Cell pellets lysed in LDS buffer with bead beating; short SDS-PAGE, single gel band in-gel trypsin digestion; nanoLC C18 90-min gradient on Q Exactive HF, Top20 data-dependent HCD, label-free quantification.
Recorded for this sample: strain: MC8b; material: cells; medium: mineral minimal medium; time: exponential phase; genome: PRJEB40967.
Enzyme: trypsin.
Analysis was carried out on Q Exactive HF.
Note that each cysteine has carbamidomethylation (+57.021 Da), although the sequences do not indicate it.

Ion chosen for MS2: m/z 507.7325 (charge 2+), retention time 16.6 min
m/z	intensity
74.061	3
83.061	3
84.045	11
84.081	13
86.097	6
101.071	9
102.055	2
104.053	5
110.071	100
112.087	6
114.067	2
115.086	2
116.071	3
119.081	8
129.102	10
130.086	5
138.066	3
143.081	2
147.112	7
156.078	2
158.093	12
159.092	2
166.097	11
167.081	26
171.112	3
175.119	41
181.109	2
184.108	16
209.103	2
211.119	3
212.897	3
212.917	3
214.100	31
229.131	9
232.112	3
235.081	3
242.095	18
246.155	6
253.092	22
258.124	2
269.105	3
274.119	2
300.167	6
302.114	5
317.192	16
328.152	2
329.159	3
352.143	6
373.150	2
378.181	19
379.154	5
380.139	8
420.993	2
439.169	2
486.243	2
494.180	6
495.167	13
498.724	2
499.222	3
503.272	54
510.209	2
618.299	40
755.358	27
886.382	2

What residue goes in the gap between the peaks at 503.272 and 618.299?
The gap is 115.027, which matches aspartate (D), residue mass 115.027.

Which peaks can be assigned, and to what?
* 84.045 = Q-NH3 immonium
* 101.071 = a1
* 104.053 = M immonium
* 110.071 = H immonium
* 112.087 = R-NH3 immonium
* 115.086 = int. AA-CO
* 143.081 = int. AA
* 158.093 = y1-NH3
* 159.092 = W immonium
* 175.119 = y1
* 229.131 = y2-NH3
* 232.112 = a2
* 242.095 = b2-H2O
* 246.155 = y2
* 253.092 = int. HD
* 258.124 = int. WA
* 269.105 = int. MH
* 274.119 = int. DW-CO
* 300.167 = y3-NH3
* 302.114 = int. DW
* 317.192 = y3
* 329.159 = int. WAA
* 373.150 = int. DWA
* 378.181 = y6²⁺
* 379.154 = b3-H2O
* 380.139 = b3-NH3
* 439.169 = int. HDW
* 486.243 = y4-NH3
* 494.180 = b4-H2O
* 495.167 = b4-NH3
* 498.724 = precursor-H2O²⁺
* 499.222 = precursor-NH3²⁺
* 503.272 = y4
* 510.209 = int. HDWA
* 618.299 = y5
* 755.358 = y6

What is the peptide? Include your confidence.
QMHDWAAR, 99%

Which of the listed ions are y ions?
y1, y2, y3, y4, y5 and y6.

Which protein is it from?
(2S)-methylsuccinyl-CoA dehydrogenase (SAMN04488557_0101, A0A1I7MTN7, Hyphomicrobium facile), residues 74 to 81.